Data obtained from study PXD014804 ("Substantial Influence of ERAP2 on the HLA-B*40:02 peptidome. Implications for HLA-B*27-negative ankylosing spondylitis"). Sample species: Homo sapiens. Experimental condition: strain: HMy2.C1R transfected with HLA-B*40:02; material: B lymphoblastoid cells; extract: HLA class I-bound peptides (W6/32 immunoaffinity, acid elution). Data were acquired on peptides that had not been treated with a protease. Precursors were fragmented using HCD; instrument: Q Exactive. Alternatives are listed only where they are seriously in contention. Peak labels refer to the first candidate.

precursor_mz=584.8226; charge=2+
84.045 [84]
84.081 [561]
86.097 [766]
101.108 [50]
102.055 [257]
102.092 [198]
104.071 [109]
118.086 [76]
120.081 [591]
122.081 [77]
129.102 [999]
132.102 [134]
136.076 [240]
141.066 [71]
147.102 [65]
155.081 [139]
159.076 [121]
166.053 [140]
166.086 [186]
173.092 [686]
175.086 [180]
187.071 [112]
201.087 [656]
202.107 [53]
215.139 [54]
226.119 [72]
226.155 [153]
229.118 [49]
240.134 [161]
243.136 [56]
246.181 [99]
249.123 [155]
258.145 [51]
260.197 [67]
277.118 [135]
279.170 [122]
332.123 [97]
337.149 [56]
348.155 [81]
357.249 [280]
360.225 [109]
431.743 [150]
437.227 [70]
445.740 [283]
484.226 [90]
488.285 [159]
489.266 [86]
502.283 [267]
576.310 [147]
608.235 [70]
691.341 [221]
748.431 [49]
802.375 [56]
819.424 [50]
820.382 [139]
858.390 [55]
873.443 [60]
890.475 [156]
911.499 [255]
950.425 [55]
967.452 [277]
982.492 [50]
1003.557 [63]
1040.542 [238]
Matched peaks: 166.086: y1 +F, 279.170: y2 +I, 748.431: y6, 911.499: y7 +Y, 1040.542: y8 +E, 258.145: b2 +KE, 890.475: b7, 445.740: b7++, 1003.557: b8 +I, 502.283: b8++, 240.134: b2-H2O, 873.443: b7-NH3, 437.227: b7-NH3++, 101.108: a1, 576.310: parent-NH3++, 84.045: immonium E-H2O, 84.081: immonium K-NH3, 86.097: immonium L/I, 102.055: immonium E, 120.081: immonium F, 136.076: immonium Y
Sequence: KEYERAIIF
Estimated probability: 0.95
Calculated monoisotopic mass: 1167.6288 Da; Explained intensity: 41%; Cleavages seen: 5 of 8; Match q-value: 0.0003; Protein match: Stomatin (STOM, P27105); Protein positions: 58-66; Neutral mass: 1167.631 Da